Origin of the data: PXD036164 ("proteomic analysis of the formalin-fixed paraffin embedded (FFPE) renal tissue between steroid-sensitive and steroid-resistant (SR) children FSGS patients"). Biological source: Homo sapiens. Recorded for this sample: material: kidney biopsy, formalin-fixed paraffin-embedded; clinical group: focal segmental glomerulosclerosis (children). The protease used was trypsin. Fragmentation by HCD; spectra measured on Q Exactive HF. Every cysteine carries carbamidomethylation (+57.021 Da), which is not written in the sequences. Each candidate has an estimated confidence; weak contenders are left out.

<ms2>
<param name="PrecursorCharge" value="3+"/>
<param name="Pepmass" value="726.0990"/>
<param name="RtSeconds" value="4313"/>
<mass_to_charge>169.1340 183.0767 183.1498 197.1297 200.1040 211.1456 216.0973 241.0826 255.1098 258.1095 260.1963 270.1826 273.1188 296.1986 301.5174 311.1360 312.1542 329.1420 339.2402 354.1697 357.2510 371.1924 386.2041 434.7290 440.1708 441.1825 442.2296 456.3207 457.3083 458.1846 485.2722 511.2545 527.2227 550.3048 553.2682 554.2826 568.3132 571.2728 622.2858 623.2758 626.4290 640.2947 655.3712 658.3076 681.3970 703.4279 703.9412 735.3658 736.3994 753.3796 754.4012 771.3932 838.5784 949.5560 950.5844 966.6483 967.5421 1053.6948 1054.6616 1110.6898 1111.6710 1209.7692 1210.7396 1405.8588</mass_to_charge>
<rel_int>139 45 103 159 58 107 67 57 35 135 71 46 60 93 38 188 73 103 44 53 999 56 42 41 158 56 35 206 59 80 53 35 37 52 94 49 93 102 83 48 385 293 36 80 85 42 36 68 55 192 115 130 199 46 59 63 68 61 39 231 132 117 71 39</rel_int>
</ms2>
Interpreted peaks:
y2 260.20
y3 357.25
y4 456.32
y6 626.43
y8 838.58
y9 966.65
y11 1110.69
y12 1209.77
y14 1405.86
b3 329.14
b4 458.18
b5 571.27
b6 658.31
b7 771.39
y3-H2O 339.24
b2-H2O 183.08
b3-H2O 311.14
b4-H2O 440.17
b5-H2O 553.27
b6-H2O 640.29
b7-H2O 753.38
internal PV-CO 169.13
internal LP-CO 183.15
internal PV 197.13
internal AQ 200.10
internal LP 211.15
internal SQ 216.10
internal GSQ-H2O 255.11
internal QE 258.11
internal LVG 270.18
internal GSQ 273.12
internal PVV 296.20
internal QEL 371.19
internal GSQL 386.20
internal AQEL 442.23
internal PVVGSQ 568.31
Sequence: EAQELSLPVVGSQLVGLVPLK [very high]
Mods: none | Calculated mass: 2175.2515 Da | Precursor mass error: +10.9 ppm | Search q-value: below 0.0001 | Measured neutral mass: 2175.275 Da | Order taken from the database: E1-Q3, P8-V9, G11-S12, L14-V15, G16-L17, L20-K21